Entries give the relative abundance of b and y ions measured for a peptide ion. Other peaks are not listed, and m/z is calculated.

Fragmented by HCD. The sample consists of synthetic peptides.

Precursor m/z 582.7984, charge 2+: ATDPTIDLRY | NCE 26
m/z 173.092 intensidad 13 b2
m/z 182.081 intensidad 2 y1
m/z 288.119 intensidad 11 b3
m/z 338.182 intensidad 3 y2
m/z 340.192 intensidad 1 y5^2
m/z 385.172 intensidad 1 b4
m/z 390.716 intensidad 2 y6^2
m/z 439.243 intensidad 100 y7^2
m/z 451.266 intensidad 14 y3
m/z 486.219 intensidad 2 b5
m/z 492.261 intensidad 2 b9^2
m/z 496.756 intensidad 36 y8^2
m/z 547.280 intensidad 2 y9^2
m/z 566.293 intensidad 25 y4
m/z 599.304 intensidad 3 b6
m/z 679.377 intensidad 15 y5
m/z 714.330 intensidad 1 b7
m/z 780.425 intensidad 17 y6
m/z 827.415 intensidad 1 b8
m/z 877.478 intensidad 86 y7
m/z 983.516 intensidad 1 b9
m/z 992.505 intensidad 38 y8
m/z 1093.552 intensidad 1 y9

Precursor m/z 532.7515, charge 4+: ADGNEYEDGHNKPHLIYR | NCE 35
m/z 175.119 intensidad 45 y1
m/z 187.071 intensidad 74 b2
m/z 244.093 intensidad 25 b3
m/z 338.182 intensidad 25 y2
m/z 351.208 intensidad 11 y5^2
m/z 393.224 intensidad 10 y9^3
m/z 399.735 intensidad 33 y6^2
m/z 412.232 intensidad 27 y10^3
m/z 450.574 intensidad 28 y11^3
m/z 451.266 intensidad 29 y3
m/z 463.782 intensidad 9 y7^2
m/z 493.588 intensidad 29 y12^3
m/z 520.804 intensidad 18 y8^2
m/z 547.943 intensidad 72 y13^3
m/z 564.350 intensidad 39 y4
m/z 589.333 intensidad 27 y9^2
m/z 590.957 intensidad 24 y14^3
m/z 617.844 intensidad 74 y10^2
m/z 628.971 intensidad 10 y15^3
m/z 647.978 intensidad 32 y16^3
m/z 675.357 intensidad 76 y11^2
m/z 686.321 intensidad 18 y17^3
m/z 701.409 intensidad 17 y5
m/z 739.879 intensidad 73 y12^2
m/z 798.462 intensidad 100 y6
m/z 821.410 intensidad 88 y13^2
m/z 885.932 intensidad 24 y14^2

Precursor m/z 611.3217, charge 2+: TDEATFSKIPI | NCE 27
m/z 132.102 intensidad 11 y1
m/z 217.082 intensidad 15 b2
m/z 229.155 intensidad 100 y2
m/z 346.124 intensidad 9 b3
m/z 417.162 intensidad 7 b4
m/z 557.366 intensidad 6 y5
m/z 704.434 intensidad 6 y6
m/z 805.482 intensidad 5 y7
m/z 880.405 intensidad 15 b8
m/z 993.489 intensidad 65 b9